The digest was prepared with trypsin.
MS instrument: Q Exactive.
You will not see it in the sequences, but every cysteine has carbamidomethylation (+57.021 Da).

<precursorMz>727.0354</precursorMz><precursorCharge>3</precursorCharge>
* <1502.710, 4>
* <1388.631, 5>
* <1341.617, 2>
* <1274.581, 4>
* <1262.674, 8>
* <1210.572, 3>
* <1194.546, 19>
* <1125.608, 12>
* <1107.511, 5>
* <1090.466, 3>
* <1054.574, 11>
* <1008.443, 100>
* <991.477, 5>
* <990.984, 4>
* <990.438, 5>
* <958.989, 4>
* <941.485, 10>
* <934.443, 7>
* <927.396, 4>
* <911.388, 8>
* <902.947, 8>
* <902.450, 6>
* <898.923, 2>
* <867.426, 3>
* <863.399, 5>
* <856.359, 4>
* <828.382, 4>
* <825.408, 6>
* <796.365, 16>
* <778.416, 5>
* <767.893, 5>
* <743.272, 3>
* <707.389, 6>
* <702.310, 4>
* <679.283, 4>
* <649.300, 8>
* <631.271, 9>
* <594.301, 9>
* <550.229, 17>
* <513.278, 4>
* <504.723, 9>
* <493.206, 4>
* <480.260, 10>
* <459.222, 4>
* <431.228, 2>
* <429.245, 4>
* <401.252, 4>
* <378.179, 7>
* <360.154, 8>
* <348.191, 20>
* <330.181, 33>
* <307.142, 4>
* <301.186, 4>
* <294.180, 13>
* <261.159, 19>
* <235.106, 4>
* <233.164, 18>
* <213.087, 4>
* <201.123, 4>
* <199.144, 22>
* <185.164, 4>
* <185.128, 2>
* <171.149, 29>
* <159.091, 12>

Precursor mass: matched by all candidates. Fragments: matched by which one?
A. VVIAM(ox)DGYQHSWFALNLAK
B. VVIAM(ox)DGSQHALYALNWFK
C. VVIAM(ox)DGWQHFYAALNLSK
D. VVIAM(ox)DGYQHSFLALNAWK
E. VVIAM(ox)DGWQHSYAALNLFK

Best fit: B

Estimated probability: 99%
What each peak is: 171.15 is a2+, 199.14 is b2+, 294.18 is y2+, 159.09 is immonium W, 1125.61 is y9+, 1054.57 is y8+, 480.26 is y3+, 941.49 is y7+, 594.30 is y4+, 1262.67 is y10+, 934.44 is y16++, 707.39 is y5+, 825.41 is y14++, 778.42 is y6+, 991.48 is y17++ 13C, 767.89 is y13++, 958.99 is y17-CH4SO++, 990.98 is y17++, 898.92 is y15++
Another precursor seems to contribute: IFSVPDFVGDACK (2+), giving 261.16 is b2+, 307.14 is y2+, 348.19 is b3+, 378.18 is y3+, 493.21 is y4+, 550.23 is y5+, 649.30 is y6+, 796.37 is y7+, 911.39 is y8+, 1008.44 is y9+, 1107.51 is y10+, 1194.55 is y11+, 1341.62 is y12+